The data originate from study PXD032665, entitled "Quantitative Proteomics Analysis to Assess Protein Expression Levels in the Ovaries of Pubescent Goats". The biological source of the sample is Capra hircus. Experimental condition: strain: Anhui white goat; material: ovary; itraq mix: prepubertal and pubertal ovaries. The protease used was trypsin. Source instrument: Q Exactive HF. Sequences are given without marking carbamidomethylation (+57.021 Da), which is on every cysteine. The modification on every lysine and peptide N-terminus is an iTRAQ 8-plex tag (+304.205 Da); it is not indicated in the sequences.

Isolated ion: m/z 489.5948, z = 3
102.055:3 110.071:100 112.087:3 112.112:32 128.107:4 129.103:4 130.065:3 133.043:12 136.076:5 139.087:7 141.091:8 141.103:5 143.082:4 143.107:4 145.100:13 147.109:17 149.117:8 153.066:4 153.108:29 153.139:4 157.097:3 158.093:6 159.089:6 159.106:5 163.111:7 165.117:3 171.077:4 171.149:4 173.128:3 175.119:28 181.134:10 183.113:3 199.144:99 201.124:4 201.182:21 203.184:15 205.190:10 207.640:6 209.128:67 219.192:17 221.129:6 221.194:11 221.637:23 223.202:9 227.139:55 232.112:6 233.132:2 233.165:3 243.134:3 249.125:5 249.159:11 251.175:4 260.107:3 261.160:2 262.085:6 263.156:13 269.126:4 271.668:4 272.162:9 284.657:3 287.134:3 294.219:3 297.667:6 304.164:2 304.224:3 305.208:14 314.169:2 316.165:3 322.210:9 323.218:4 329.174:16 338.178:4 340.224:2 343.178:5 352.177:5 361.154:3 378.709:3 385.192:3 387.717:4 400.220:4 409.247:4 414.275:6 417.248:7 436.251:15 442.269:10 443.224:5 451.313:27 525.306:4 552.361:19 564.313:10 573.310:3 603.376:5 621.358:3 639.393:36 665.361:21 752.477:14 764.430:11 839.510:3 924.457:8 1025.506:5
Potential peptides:
- HTCVTFIER (fair)
- HTCVTFLER (speculative)
Ions assigned (best match): 102.06 = immonium E | 110.07 = immonium H | 112.09 = immonium R-17 | 133.04 = immonium C(cam) | 158.09 = y1-17 | 175.12 = y1 | 209.13 = y3(2+) | 221.64 = b1(2+) | 263.16 = b2-18(2+) | 272.16 = b2(2+) | 287.13 = y2-17 | 304.16 = y2 | 343.18 = b3-18(2+) | 352.18 = b3(2+) | 361.15 = internal-TCV | 400.22 = y3-17 | 414.28 = a1 | 417.25 = y3 | 442.27 = b1 | 443.22 = b5-18(2+) | 525.31 = b2-18 | 564.31 = y4 | 573.31 = b7-18(2+) | 665.36 = y5 | 764.43 = y6 | 924.46 = y7 | 1025.51 = y8